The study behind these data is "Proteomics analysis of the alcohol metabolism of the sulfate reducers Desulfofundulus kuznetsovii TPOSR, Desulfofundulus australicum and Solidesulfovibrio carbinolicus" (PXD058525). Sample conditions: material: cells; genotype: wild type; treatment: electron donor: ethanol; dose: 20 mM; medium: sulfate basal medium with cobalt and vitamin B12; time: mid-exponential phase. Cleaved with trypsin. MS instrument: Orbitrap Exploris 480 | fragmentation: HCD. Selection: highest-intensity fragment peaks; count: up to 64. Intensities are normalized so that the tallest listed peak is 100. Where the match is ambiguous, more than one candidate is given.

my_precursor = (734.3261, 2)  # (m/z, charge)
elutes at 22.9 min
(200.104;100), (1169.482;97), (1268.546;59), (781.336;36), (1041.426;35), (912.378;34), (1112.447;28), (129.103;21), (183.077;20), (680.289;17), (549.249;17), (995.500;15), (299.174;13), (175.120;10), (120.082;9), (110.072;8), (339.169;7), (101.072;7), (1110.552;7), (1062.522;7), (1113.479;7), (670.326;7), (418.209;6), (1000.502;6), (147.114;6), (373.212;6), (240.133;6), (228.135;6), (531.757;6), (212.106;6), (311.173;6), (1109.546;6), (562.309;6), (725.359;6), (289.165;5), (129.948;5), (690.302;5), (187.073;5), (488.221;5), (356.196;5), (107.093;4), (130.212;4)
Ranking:
  AQVGAEMTMMENR (confidence 0.99)
Modifications: none
Error: +4.1 ppm
Intensity explained: 76%
Backbone bonds with an ion: 11 of 12
Protein match: Adenylyl-sulfate reductase subunit alpha (aprA, A0A4P6HRV0)
Location: 265-277
Specificity: one end was not made by the enzyme
Order not shown by the fragments: A1-Q2
Assigned peaks: 175.120 y1, 289.165 y2, 418.209 y3, 549.249 y4, 680.289 y5, 781.336 y6, 912.378 y7, 1041.426 y8, 1112.447 y9, 1169.482 y10, 1268.546 y11, 200.104 b2, 299.174 b3, 356.196 b4, 690.302 y12-NH3++, 183.077 b2-NH3, 339.169 b4-NH3, 228.135 int QV, 101.072 imm Q